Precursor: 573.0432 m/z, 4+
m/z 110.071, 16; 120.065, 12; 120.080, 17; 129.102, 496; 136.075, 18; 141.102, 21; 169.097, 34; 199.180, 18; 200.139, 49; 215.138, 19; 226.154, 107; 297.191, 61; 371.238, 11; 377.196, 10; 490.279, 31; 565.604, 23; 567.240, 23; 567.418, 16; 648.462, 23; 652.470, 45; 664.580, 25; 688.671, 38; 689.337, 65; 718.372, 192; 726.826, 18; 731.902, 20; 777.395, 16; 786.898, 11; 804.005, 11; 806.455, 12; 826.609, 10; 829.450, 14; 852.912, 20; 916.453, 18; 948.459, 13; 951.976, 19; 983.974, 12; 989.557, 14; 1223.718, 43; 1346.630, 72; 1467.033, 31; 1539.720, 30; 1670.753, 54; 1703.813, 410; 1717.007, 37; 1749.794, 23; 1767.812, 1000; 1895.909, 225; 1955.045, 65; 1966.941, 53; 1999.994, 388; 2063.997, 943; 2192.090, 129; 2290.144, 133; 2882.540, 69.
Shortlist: {"PKPAKPMSQMRM[Oxidation]ATPMLMRA": "weak, 50%", "PKPAKPMSQM[Oxidation]RMATPMLMRA": "weak, 40%"}
The doubt is over which residue is modified.
Neutral mass: 2288.144 Da
Annotated peaks, taking the likeliest candidate:
141.102,internal PA-28
169.097,internal PA
200.139,internal AK
226.154,b2
297.191,internal KPA
377.196,y3
490.279,y4
688.671,y18(3+)
718.372,y6
777.395,b14-18(2+)
916.453,y16-64(2+)
948.459,y16(2+)
951.976,y17-64(2+)
983.974,y17(2+)
1539.720,y13
1670.753,y14
1703.813,y15-64
1749.794,y15-18
1767.812,y15
1895.909,y16
1966.941,y17
1999.994,y18-64
2063.997,y18
2192.090,y19

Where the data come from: Organism(s): Bos taurus. Immunopeptidomics of Theileria parva-infected bovine lymphocyte cell lines with defined BoLA genotypes, to identify parasite peptides presented by BoLA-I and BoLA-DR as candidate T-cell antigens. These runs hold BoLA-DR (ILA-21) eluted peptides from individual cell lines, split into pooled odd and even HPLC fractions. No protease step here; the peptides were measured undigested.